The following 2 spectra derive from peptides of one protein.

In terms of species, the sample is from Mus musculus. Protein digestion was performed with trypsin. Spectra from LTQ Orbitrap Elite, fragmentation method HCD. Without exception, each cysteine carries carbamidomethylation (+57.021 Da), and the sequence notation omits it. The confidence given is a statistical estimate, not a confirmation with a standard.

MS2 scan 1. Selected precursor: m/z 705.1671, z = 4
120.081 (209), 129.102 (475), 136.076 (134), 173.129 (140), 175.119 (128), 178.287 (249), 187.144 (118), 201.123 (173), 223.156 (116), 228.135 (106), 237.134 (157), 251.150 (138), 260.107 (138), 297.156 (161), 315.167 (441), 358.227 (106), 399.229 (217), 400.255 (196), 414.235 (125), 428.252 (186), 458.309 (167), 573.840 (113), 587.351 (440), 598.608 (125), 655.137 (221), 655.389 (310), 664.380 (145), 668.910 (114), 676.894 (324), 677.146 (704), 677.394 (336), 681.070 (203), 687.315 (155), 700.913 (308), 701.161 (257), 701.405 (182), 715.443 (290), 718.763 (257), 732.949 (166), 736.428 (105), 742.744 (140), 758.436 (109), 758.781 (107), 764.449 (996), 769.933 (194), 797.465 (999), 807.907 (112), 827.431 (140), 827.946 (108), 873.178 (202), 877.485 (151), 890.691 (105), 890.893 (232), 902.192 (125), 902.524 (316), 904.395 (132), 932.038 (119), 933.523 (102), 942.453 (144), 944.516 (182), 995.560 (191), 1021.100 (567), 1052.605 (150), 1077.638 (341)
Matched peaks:
mz,ion
797.47,y21^3+
764.45,y20^3+
677.15,y24^4+ iso1
1021.10,y18^2+
315.17,b3
587.35,y5
1077.64,y19^2+
677.39,y24^4+ iso2
676.89,y24^4+
902.52,y24^3+ iso1
655.39,y23^4+ iso1
700.91,precursor-17^4+
715.44,y6
718.76,y19^3+
701.16,precursor-17^4+ iso1
655.14,y23^4+
120.08,F immonium
681.07,y18^3+
873.18,y23^3+
400.26,a4
995.56,b18^2+
428.25,b4
701.41,precursor-17^4+ iso2
201.12,b2
458.31,y4
297.16,b3-18
237.13,internal VH
664.38,b6
173.13,a2
251.15,internal HI
175.12,y1
902.19,y24^3+
414.24,internal SNIV
223.16,internal HI-28
228.14,internal NI
358.23,y6^2+
736.43,y13^2+
Candidates:
1. ISNIVHISNLVRPFTLGQLKELLGR - 99%

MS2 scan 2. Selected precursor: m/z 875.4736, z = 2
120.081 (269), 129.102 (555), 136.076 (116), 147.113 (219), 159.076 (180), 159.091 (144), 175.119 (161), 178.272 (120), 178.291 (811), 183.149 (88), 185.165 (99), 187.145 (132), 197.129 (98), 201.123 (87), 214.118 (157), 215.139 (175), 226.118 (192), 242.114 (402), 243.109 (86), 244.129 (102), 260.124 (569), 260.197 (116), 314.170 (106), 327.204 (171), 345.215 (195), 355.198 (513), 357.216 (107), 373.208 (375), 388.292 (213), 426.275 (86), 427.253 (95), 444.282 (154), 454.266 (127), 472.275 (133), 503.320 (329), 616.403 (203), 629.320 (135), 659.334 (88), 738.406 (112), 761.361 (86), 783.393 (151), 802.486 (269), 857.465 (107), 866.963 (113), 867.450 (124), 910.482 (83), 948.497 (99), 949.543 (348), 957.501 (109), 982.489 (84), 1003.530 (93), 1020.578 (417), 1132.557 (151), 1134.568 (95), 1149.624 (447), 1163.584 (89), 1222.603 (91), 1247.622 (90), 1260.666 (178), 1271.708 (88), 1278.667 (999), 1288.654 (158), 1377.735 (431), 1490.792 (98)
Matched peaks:
mz,ion
1278.67,y10
260.12,b3
129.10,y1-18
355.20,b4-18
1149.62,y9
1377.74,y11
1020.58,y8
242.11,b3-18
373.21,b4
949.54,y7
503.32,y4
802.49,y6
120.08,F immonium
147.11,y1
388.29,y3
616.40,y5
345.22,a4
159.08,b2
1260.67,y10-18
215.14,internal TL
444.28,a5
783.39,b8-18
159.09,W immonium
472.28,b5
187.15,internal TL-28
454.27,b5-18
260.20,y2
866.96,precursor-17^2+
244.13,internal DK
197.13,internal TL-18
1134.57,b10
1247.62,b11
Candidates:
1. TGTLVEEAFWIDKIK - 99%

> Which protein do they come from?
Apoptotic chromatin condensation inducer in the nucleus (Acin1, Q9JIX8).

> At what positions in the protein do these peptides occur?
ISNIVHISNLVRPFTLGQLKELLGR (1009-1033), TGTLVEEAFWIDKIK (1034-1048).

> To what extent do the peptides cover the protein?
Together they cover 40 out of 1338 residues (3%).